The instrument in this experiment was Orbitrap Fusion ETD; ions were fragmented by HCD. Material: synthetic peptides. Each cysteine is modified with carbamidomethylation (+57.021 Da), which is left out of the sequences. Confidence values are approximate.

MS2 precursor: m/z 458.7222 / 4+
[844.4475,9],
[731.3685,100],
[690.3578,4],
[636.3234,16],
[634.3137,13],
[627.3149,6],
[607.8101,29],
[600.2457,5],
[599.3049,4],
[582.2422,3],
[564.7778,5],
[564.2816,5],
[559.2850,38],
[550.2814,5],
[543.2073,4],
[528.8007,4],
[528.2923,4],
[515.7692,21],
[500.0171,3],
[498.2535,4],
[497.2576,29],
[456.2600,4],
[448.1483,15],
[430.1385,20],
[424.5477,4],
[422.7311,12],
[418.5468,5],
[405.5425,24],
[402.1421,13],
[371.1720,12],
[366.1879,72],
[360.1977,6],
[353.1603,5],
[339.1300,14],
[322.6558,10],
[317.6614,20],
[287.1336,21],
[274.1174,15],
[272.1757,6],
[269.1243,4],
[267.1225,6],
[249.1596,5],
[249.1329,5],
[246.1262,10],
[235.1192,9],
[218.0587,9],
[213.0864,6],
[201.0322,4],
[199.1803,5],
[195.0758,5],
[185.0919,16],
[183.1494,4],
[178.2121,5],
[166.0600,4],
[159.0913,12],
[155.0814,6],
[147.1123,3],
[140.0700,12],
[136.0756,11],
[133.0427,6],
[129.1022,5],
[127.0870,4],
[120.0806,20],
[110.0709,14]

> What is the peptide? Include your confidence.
{"ETGCLGPSWLPHHQGR": "very high, 99%"}

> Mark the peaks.
360.1977 [y3], 497.2576 [y4], 249.1329 [y4++], 634.3137 [y5], 317.6614 [y5++], 731.3685 [y6], 366.1879 [y6++], 844.4475 [y7], 422.7311 [y7++], 515.7692 [y8++], 559.2850 [y9++], 607.8101 [y10++], 405.5425 [y10+++], 636.3234 [y11++], 424.5477 [y11+++], 448.1483 [b4], 550.2814 [y9-H2O++], 599.3049 [y10-NH3++], 627.3149 [y11-H2O++], 213.0864 [b2-H2O], 430.1385 [b4-H2O], 600.2457 [b6-H2O], 127.0870 [GP-CO internal], 155.0814 [GP internal], 185.0919 [PS internal], 218.0587 [GC internal], 235.1192 [PH internal], 246.1262 [CL-CO internal], 274.1174 [CL internal], 353.1603 [PSW-H2O internal], 371.1720 [PSW internal], 110.0709 [immonium H], 133.0427 [immonium C(cam)], 159.0913 [immonium W], 498.2535 [y4 isotope]